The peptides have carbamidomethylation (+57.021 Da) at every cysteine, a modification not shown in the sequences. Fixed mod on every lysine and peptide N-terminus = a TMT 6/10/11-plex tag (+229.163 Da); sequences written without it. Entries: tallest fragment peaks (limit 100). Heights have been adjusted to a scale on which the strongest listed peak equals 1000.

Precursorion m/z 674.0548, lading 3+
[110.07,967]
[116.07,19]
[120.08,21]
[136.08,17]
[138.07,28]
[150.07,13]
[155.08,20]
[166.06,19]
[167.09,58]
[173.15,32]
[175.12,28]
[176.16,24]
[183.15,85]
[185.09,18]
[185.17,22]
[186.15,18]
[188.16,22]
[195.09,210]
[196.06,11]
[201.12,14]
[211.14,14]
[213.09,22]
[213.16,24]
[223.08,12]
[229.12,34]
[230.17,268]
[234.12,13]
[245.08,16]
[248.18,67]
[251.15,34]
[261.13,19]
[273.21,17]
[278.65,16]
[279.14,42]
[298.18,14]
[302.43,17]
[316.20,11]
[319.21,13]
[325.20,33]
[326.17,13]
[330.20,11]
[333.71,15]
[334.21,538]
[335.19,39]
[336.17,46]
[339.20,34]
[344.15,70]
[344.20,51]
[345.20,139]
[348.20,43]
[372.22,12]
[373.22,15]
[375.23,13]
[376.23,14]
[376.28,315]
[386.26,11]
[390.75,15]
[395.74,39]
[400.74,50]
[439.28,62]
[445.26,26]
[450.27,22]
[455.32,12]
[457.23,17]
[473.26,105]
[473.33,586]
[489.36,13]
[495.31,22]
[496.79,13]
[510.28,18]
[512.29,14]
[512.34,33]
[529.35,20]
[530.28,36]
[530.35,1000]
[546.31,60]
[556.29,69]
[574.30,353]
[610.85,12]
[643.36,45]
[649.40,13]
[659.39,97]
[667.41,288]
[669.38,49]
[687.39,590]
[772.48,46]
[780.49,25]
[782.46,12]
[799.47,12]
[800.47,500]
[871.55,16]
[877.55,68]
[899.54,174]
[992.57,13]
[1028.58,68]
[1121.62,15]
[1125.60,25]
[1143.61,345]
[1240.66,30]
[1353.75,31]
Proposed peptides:
- DQTIIVEDPIHGPK (high, 99%)
Modified residues: only the fixed ones
Monoisotopic mass: 2019.1406 Da
Intensity explained: 88%
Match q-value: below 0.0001
Measured neutral mass: 2019.143 Da
Stretches of unproven order: none
Fragment matches:
530.35,y3
110.07,H immonium
687.39,b4
473.33,y2
334.21,y4++
800.47,b5
574.30,b3
1143.61,b8
376.28,y1
667.41,y4
230.17,cleaved tag
195.09,internal HG
899.54,b6
345.20,b1
473.26,b2
659.39,a4
183.15,internal PI-CO
344.15,internal VED
556.29,b3-H2O
1028.58,b7
877.55,y6
439.28,y6++
546.31,a3
167.09,internal HG-CO
669.38,b4-H2O
772.48,a5
348.20,internal PIH
251.15,internal IH
229.12,internal VE
512.34,y3-H2O
1353.75,b10
1240.66,b9
445.26,a2
1125.60,b8-H2O
780.49,y5
213.16,internal IV
185.17,internal IV-CO
213.09,internal DP
155.08,internal GP
185.09,internal DP-CO
457.23,internal IVED
871.55,a6
245.08,internal ED
1121.62,y8
390.75,y5++
211.14,internal PI
201.12,internal VE-CO
496.79,y7++
992.57,y7
326.17,internal DPI
649.40,y4-H2O
610.85,y9++
455.32,y2-H2O
782.46,b5-H2O

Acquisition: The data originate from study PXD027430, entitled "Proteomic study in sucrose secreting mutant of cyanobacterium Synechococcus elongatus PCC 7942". Species: Synechococcus elongatus PCC 7942 = FACHB-805. The sample: strain: PCC 7942. The proteins were cleaved with trypsin. Run on Q Exactive HF.